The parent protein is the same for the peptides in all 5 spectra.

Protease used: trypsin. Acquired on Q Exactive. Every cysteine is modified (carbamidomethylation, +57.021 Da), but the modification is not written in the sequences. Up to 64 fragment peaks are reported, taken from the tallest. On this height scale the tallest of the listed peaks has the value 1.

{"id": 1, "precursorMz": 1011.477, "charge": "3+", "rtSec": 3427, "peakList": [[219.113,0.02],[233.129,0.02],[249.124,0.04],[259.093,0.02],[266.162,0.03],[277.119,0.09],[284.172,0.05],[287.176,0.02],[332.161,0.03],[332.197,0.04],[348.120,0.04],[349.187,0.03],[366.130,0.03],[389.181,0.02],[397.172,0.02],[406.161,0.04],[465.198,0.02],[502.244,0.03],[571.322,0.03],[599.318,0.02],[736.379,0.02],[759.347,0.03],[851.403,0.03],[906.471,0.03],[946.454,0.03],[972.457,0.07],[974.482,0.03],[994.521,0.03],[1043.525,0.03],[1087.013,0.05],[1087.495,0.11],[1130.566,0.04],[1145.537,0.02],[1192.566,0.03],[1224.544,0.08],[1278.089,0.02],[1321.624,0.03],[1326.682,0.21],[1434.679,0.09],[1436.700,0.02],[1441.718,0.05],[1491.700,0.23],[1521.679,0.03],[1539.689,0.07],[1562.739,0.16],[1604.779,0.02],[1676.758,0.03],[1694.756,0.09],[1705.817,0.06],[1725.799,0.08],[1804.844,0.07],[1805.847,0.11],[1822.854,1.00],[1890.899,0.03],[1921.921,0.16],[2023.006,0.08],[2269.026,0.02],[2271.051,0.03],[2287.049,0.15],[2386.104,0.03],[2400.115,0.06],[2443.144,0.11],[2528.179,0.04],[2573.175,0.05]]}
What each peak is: 219.113 (AF internal), 249.124 (FE-CO internal), 259.093 (EE internal), 266.162 (y2-H2O), 277.119 (FE internal), 284.172 (y2), 332.161 (PYA internal), 332.197 (b3), 348.120 (ESM internal), 366.130 (DSY internal), 389.181 (PYAG internal), 406.161 (FEE internal), 465.198 (VDSY internal), 502.244 (y4), 599.318 (PYAGPL internal), 759.347 (y6), 972.457 (y8), 1224.544 (y10), 1278.089 (y23-NH3 2+), 1434.679 (y12), 1491.700 (y13), 1562.739 (y14), 1725.799 (y15), 1804.844 (y16-H2O), 1805.847 (y16-H2O 13C), 1822.854 (y16), 1921.921 (y17), 2269.026 (y20-H2O), 2287.049 (y20), 2386.104 (y21), 2443.144 (y22)
Putative peptide: LAFEEGVDSYVPYAGPLHDNVQESMHK
P(correct): 99%

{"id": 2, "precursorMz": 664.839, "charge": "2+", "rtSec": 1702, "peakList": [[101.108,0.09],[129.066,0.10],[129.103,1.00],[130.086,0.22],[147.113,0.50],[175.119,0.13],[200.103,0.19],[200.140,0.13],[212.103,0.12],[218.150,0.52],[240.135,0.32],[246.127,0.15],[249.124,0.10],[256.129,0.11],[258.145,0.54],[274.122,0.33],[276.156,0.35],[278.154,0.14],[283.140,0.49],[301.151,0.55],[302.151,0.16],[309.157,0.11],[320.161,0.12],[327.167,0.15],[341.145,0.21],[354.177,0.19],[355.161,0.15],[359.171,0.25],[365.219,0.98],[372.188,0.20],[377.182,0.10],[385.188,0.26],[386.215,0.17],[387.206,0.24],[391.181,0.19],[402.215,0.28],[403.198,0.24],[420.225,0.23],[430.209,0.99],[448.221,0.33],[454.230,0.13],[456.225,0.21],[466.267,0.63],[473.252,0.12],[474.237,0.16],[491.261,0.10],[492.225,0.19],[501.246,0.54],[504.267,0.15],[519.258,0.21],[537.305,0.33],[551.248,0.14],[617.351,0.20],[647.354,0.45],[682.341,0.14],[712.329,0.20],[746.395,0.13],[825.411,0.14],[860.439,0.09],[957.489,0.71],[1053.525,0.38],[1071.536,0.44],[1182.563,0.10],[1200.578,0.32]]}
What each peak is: 101.108 (a1), 129.103 (y1-H2O), 130.086 (y1-NH3), 147.113 (y1), 240.135 (b2-H2O), 258.145 (b2), 276.156 (y2), 283.140 (b5-H2O 2+), 341.145 (ENP internal), 354.177 (b3-H2O), 355.161 (b3-NH3), 372.188 (b3), 391.181 (y3), 454.230 (PNEL internal), 504.267 (y4), 617.351 (y5), 682.341 (PNELLD internal), 712.329 (b6), 746.395 (y6), 825.411 (b7), 860.439 (y7), 957.489 (y8), 1053.525 (b9), 1071.536 (y9), 1182.563 (b10), 1200.578 (y10)
Putative peptide: KENPNELLDEK
P(correct): 99%

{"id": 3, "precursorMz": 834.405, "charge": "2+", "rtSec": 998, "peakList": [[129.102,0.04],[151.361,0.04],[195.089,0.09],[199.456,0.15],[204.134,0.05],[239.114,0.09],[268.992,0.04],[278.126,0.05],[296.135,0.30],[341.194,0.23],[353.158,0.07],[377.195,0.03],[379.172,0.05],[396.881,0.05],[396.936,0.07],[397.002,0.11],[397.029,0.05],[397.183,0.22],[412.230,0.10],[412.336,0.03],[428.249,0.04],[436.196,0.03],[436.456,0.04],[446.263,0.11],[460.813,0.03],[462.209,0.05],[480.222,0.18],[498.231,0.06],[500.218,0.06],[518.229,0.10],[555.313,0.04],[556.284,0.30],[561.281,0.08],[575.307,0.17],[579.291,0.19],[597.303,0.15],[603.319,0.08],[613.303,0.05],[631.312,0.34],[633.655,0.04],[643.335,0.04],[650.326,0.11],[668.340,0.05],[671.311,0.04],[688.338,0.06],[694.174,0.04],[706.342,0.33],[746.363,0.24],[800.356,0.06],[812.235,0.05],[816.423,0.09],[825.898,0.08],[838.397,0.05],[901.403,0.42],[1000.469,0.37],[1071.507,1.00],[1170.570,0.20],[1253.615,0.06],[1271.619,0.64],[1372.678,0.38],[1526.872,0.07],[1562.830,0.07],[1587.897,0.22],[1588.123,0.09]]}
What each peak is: 129.102 (y1-H2O), 195.089 (GH internal), 204.134 (y2), 239.114 (HT internal), 278.126 (b3-H2O), 296.135 (b3), 341.194 (y3), 353.158 (GSAH internal), 379.172 (b4-H2O), 397.183 (b4), 412.230 (y4), 480.222 (b5-H2O), 498.231 (b5), 556.284 (y6), 579.291 (b6-H2O), 597.303 (b6), 650.326 (b7-H2O), 668.340 (b7), 671.311 (y7), 746.363 (y15-H2O 2+), 800.356 (y8), 825.898 (prec-NH3 2+), 901.403 (y9), 1000.469 (y10), 1071.507 (y11), 1170.570 (y12), 1253.615 (y13-H2O), 1271.619 (y13), 1372.678 (y14)
Putative peptide: TGHTTVAVTEDGSAHGK
P(correct): 99%

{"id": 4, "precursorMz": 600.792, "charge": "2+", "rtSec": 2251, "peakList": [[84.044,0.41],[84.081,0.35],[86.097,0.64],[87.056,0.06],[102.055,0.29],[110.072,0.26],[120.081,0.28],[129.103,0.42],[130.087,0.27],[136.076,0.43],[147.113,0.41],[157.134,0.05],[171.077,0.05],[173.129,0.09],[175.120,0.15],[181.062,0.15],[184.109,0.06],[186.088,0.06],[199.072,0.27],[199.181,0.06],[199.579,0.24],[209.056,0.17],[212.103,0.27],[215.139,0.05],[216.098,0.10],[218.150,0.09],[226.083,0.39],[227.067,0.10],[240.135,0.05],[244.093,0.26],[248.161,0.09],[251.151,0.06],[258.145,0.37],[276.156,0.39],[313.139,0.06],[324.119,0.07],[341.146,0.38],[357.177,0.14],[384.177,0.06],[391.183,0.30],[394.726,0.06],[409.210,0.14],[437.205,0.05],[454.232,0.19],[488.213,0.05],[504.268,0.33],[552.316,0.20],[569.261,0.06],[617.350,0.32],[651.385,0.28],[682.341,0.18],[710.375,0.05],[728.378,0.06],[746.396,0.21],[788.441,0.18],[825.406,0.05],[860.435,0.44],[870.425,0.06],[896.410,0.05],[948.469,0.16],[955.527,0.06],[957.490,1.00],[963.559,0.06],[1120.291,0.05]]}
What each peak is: 84.044 (immonium E-H2O), 84.081 (immonium K-NH3), 86.097 (immonium L/I), 87.056 (immonium N), 102.055 (a1), 129.103 (y1-H2O), 130.087 (y1-NH3), 147.113 (y1), 184.109 (NP-CO internal), 212.103 (NP internal), 216.098 (a2), 226.083 (b2-H2O), 227.067 (b2-NH3), 244.093 (b2), 258.145 (y2-H2O), 276.156 (y2), 324.119 (b3-NH3), 341.146 (b3), 357.177 (NEL internal), 391.183 (y3), 454.232 (PNEL internal), 504.268 (y4), 617.350 (y5), 682.341 (PNELLD internal), 728.378 (y6-H2O), 746.396 (y6), 860.435 (y7), 957.490 (y8)
Putative peptide: ENPNELLDEK
P(correct): 99%

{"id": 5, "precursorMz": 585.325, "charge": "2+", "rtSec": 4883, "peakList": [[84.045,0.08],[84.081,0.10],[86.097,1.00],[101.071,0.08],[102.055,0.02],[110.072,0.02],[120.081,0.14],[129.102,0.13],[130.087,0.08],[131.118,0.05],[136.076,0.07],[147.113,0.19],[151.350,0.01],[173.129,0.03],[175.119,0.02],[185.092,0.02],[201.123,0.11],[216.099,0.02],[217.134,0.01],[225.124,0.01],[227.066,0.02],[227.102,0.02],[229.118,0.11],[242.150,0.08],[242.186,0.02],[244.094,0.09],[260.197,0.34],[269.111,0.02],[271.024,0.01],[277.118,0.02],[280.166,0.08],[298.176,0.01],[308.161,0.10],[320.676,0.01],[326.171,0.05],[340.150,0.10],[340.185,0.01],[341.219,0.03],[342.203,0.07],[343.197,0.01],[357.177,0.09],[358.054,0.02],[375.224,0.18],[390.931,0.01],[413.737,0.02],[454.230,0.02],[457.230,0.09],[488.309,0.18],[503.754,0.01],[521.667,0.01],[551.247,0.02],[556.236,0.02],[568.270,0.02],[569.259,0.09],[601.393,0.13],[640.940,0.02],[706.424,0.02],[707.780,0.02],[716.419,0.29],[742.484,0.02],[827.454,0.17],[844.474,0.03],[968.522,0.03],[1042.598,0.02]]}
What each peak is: 84.045 (a1), 84.081 (immonium K-NH3), 86.097 (immonium L/I), 101.071 (immonium Q), 129.102 (y1-H2O), 130.087 (y1-NH3), 147.113 (y1), 185.092 (a2), 201.123 (DI-CO internal), 216.099 (QD-CO internal), 229.118 (DI internal), 242.150 (LQ internal), 242.186 (y2-H2O), 244.094 (QD internal), 260.197 (y2), 298.176 (a3), 308.161 (b3-H2O), 326.171 (b3), 342.203 (DIL internal), 343.197 (TLQ internal), 357.177 (LQD internal), 375.224 (y3), 413.737 (y7-H2O 2+), 454.230 (b4), 457.230 (DILD internal), 488.309 (y4), 551.247 (b5-H2O), 569.259 (b5), 601.393 (y5), 716.419 (y6), 827.454 (y7-NH3), 844.474 (y7)
Putative peptide: [-17.0265]-QTLQDILDLK
P(correct): 99%

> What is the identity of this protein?
IMP dehydrogenase (FUT82_03890, A0A0B7H1R5, Treponema phagedenis).

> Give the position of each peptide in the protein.
QTLQDILDLK (114-123), TGHTTVAVTEDGSAHGK (126-142), KENPNELLDEK (219-229), ENPNELLDEK (220-229), LAFEEGVDSYVPYAGPLHDNVQESMHK (427-453).

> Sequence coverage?
The peptides cover 65 of the 501 residues, i.e. 13%.